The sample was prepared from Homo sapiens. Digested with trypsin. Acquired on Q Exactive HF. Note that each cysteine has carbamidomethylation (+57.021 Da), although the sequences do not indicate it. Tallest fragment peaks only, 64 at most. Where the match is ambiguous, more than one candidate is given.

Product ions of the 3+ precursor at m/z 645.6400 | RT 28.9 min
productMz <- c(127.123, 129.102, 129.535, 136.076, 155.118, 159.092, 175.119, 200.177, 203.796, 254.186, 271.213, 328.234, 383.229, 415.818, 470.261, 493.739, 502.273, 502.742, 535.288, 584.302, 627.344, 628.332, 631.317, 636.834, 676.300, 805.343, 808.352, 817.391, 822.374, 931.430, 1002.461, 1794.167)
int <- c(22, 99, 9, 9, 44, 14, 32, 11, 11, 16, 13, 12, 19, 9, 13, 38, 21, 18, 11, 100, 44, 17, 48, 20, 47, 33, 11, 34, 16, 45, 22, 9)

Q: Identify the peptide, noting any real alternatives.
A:
* RQFEDEKANWEAQQR, very high

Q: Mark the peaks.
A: 159.092: immonium W, 175.119: y1, 493.739: b8-H2O²⁺, 502.273: y4, 502.742: b8²⁺, 631.317: y5, 676.300: b5, 805.343: b6, 808.352: b13-NH3²⁺, 817.391: y6, 931.430: y7, 1002.461: y8

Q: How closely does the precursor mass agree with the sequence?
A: The theoretical value, m/z 645.6416, yields a relative error of -2.5 ppm.

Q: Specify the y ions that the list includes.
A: y1, y4, y5, y6, y7 and y8.

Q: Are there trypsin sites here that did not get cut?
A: 2 skipped, after R1 and K7.